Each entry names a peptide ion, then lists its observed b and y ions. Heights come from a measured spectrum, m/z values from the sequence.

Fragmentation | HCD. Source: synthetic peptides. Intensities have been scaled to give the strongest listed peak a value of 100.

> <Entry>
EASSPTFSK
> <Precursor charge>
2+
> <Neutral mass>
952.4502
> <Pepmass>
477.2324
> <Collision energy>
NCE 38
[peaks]
147.113,61 <y1+>
201.087,18 <b2+>
234.145,100 <y2+>
290.160,25 <y5++>
381.213,74 <y3+>
482.261,43 <y4+>
579.314,75 <y5+>
666.346,10 <y6+>
753.378,9 <y7+>

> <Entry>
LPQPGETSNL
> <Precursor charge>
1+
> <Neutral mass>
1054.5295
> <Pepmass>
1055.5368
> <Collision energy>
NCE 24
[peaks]
339.203,2 <b3+>
436.255,1 <b4+>
493.277,2 <b5+>
622.320,13 <b6+>
717.341,100 <y7+>
723.367,8 <b7+>
810.399,7 <b8+>
845.400,17 <y8+>
924.442,16 <b9+>
942.453,16 <y9+>

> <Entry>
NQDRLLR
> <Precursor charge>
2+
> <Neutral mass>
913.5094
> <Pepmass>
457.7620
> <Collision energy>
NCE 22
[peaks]
175.119,45 <y1+>
243.109,5 <b2+>
279.198,100 <y4++>
288.203,4 <y2+>
336.711,5 <y5++>
358.136,5 <b3+>
400.741,5 <y6++>
557.388,5 <y4+>
740.405,53 <b6+>

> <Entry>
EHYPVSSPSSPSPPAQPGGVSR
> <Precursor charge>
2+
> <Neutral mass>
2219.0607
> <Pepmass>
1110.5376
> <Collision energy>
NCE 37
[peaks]
267.109,100 <b2+>
430.172,91 <b3+>
572.315,47 <y6+>
868.464,12 <y9+>
965.516,30 <y10+>
1149.601,37 <y12+>
1323.665,14 <y14+>
1420.718,41 <y15+>
1507.750,14 <y16+>
1594.782,15 <y17+>
1790.903,29 <y19+>
1953.966,7 <y20+>

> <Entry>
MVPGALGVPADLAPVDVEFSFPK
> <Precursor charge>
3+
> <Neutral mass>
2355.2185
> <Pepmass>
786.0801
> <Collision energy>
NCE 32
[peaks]
147.113,12 <y1+>
231.116,11 <b2+>
244.166,44 <y2+>
391.234,13 <y3+>
456.228,6 <b5+>
478.266,13 <y4+>
569.312,5 <b6+>
582.800,55 <y10++>
625.334,16 <y5+>
626.333,24 <b7+>
725.401,33 <b8+>
754.377,17 <y6+>
853.445,17 <y7+>
968.472,50 <y8+>
1008.518,11 <b11+>
1067.541,18 <y9+>
1164.594,100 <y10+>
1192.639,5 <b13+>
1235.631,11 <y11+>
1631.832,6 <y15+>

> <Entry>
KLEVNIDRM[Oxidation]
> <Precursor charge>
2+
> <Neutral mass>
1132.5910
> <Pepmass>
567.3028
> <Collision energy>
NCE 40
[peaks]
166.053,73 <y1+>
242.186,81 <b2+>
322.154,91 <y2+>
371.229,60 <b3+>
437.181,37 <y3+>
470.297,22 <b4+>
484.780,6 <b8++>
550.265,36 <y4+>
584.340,4 <b5+>
664.308,78 <y5+>
697.424,7 <b6+>
763.377,73 <y6+>
812.451,37 <b7+>
892.419,100 <y7+>
1005.503,48 <y8+>

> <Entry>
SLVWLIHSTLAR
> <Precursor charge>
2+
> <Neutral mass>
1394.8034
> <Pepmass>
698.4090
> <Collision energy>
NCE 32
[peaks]
175.119,14 <y1+>
201.123,65 <b2+>
246.156,3 <y2+>
300.192,33 <b3+>
342.693,12 <y6++>
359.240,3 <y3+>
399.235,22 <y7++>
455.777,12 <y8++>
460.288,7 <y4+>
486.271,29 <b4+>
547.320,44 <y5+>
548.817,49 <y9++>
598.351,28 <y10++>
599.355,19 <b5+>
654.893,1 <y11++>
684.379,100 <y6+>
712.439,3 <b6+>
797.463,95 <y7+>
849.498,3 <b7+>
910.547,63 <y8+>
1096.626,64 <y9+>
1195.695,18 <y10+>